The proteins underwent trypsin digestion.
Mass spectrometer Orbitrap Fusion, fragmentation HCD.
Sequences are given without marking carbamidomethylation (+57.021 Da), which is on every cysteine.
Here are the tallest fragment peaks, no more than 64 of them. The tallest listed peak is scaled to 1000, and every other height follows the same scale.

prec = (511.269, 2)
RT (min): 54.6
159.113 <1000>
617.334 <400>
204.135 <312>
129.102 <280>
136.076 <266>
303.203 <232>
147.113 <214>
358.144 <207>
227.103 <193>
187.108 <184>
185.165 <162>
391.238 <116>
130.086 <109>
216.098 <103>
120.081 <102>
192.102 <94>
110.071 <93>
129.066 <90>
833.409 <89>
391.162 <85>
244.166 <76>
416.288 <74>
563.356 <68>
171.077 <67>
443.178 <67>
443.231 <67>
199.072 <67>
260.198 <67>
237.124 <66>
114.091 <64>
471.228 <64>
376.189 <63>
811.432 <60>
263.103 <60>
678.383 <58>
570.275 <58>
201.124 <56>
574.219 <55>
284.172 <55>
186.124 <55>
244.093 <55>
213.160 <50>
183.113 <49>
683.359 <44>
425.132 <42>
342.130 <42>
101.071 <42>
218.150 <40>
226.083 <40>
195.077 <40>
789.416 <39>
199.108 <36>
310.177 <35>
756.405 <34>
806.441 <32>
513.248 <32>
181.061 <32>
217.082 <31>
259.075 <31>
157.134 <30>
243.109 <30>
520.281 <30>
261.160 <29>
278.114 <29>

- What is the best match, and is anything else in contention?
  TNQDFIVGK, 99%

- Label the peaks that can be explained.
  147.11 [y1 +K]; 204.14 [y2 +G]; 303.20 [y3 +V]; 416.29 [y4 +I]; 563.36 [y5 +F]; 678.38 [y6 +D]; 806.44 [y7 +Q]; 216.10 [b2 +TN]; 129.10 [y1-H2O]; 130.09 [y1-NH3]; 186.12 [y2-H2O]; 187.11 [y2-NH3]; 789.42 [y7-NH3]; 199.07 [b2-NH3]; 376.19 [internal DFI]; 391.16 [internal QDF]; 101.07 [imm Q]; 120.08 [imm F]
Probably mixed in: SVTDPEMLK, 2+, precursor 510.26. Ions: 260.20 [y2]; 391.24 [y3]; 520.28 [y4]; 617.33 [y5]; 833.41 [y7]